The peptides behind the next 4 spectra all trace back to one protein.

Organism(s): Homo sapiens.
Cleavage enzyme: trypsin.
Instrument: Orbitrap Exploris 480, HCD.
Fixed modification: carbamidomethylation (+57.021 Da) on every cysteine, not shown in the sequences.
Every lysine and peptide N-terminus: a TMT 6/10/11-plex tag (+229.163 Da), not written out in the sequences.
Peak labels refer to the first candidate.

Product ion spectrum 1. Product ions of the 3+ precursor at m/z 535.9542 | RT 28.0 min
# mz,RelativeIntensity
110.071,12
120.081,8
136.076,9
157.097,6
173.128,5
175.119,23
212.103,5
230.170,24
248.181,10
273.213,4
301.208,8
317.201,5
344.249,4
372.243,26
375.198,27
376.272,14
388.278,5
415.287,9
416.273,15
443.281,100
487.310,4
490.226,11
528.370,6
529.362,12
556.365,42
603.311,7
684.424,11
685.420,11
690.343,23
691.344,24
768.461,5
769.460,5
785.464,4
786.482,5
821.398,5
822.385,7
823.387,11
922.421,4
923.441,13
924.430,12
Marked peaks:
mz,ion
175.119,y1
375.198,y3
490.226,y4
603.311,y5
690.343,y6
922.421,y8
301.208,b1
372.243,b2
443.281,b3
556.365,b4
684.424,b5
785.464,b6
273.213,a1
344.249,a2
415.287,a3
528.370,a4
230.170,tag ion
Match: AAAIQTMSLDAER (confidence 99%)

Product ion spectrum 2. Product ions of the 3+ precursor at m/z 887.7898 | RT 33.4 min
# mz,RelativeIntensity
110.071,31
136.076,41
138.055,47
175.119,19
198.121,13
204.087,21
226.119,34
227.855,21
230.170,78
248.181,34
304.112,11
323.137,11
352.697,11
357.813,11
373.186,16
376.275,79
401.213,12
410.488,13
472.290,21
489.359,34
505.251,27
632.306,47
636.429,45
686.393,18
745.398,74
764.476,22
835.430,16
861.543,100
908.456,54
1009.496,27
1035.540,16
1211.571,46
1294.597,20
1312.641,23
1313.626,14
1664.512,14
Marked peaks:
mz,ion
376.275,y1
489.359,y2
636.429,y3
764.476,y4
861.543,y5
632.306,b4
745.398,b5
908.456,b6
1009.496,b7
1211.571,b9
1294.597,b10-H2O
226.119,internal PQ
304.112,internal TSD
373.186,internal PQF
136.076,imm. Y
230.170,tag ion
Match: GESELYTSDTVM[Oxidation]QNPQFIK (confidence 99%)

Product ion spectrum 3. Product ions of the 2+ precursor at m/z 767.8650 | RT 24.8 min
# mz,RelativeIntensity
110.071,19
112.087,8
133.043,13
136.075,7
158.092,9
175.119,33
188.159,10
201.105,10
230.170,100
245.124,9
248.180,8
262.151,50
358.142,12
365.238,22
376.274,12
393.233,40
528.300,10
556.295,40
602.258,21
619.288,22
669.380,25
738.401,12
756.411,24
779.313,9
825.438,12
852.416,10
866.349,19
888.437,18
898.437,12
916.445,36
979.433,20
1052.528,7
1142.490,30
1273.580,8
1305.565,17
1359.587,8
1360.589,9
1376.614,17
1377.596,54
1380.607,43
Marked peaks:
mz,ion
175.119,y1
262.151,y2
619.288,y5
779.313,y6
866.349,y7
979.433,y8
1142.490,y9
393.233,b1
556.295,b2
669.380,b3
756.411,b4
916.445,b5
1273.580,b8
158.092,y1-NH3
245.124,y2-NH3
602.258,y5-NH3
738.401,b4-H2O
898.437,b5-H2O
365.238,a1
528.300,a2
358.142,internal PME
112.087,imm. R-NH3
133.043,imm. C(cam)
136.075,imm. Y
230.170,tag ion
Match: YYLSCPMESR (confidence 99%)

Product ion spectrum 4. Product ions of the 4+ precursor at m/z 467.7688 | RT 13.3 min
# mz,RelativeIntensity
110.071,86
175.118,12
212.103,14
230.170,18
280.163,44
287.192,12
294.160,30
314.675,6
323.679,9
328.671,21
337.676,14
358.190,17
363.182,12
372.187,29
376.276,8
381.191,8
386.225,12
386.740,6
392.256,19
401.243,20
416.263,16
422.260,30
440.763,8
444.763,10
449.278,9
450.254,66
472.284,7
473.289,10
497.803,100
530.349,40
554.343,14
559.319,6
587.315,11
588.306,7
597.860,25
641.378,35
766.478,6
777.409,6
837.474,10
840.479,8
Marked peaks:
mz,ion
376.276,y1
530.349,y3
392.256,y5 2+
449.278,y6 2+
497.803,y7 2+
554.343,y8 2+
597.860,y9 2+
641.378,y10 2+
287.192,b1
450.254,b2
587.315,b3
294.160,b3 2+
337.676,b4 2+
381.191,b5 2+
766.478,y5-NH3
440.763,y6-NH3 2+
328.671,b4-H2O 2+
372.187,b5-H2O 2+
422.260,a2
559.319,a3
212.103,internal PN
110.071,imm. H
230.170,tag ion
Match: GYHSSLPNPRPGK (confidence 99%)

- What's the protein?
  Semaphorin-7A (SEMA7A, O75326).

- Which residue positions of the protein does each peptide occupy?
  GESELYTSDTVMQNPQFIK (208-226), GYHSSLPNPRPGK (353-365), AAAIQTMSLDAER (462-474), YYLSCPMESR (562-571).

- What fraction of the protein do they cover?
  Together they cover 55 out of 666 residues (8%).